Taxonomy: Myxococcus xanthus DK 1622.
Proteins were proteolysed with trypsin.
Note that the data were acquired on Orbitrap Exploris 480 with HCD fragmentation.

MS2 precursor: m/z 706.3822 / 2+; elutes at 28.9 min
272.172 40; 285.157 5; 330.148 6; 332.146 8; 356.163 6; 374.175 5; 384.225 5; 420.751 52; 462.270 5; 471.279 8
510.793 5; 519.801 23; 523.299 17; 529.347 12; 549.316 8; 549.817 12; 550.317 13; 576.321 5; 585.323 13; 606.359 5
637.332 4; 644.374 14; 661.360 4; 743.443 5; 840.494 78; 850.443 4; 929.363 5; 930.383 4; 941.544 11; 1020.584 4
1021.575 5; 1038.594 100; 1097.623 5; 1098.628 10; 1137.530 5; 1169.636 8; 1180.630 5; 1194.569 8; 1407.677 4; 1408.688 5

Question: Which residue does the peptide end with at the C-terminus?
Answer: Arginine [R].

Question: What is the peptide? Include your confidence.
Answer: ELMPTPVDAAVIR
Confidence: confident, 99%

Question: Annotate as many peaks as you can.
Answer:
529.347  y5
644.374  y6
743.443  y7
840.494  y8
420.751  y8++
941.544  y9
471.279  y9++
1038.594  y10
519.801  y10++
1169.636  y11
585.323  y11++
374.175  b3
462.270  y9-H2O++
1020.584  y10-H2O
1021.575  y10-NH3
510.793  y10-H2O++
576.321  y11-H2O++
356.163  b3-H2O
330.148  MPT internal
Probably co-isolated: LDTAHVVNLGSEDGTVIPLGAVHPPPGR/4 at m/z 705.38, with y5 523.299, b6 637.332, b8 850.443, y11 1097.623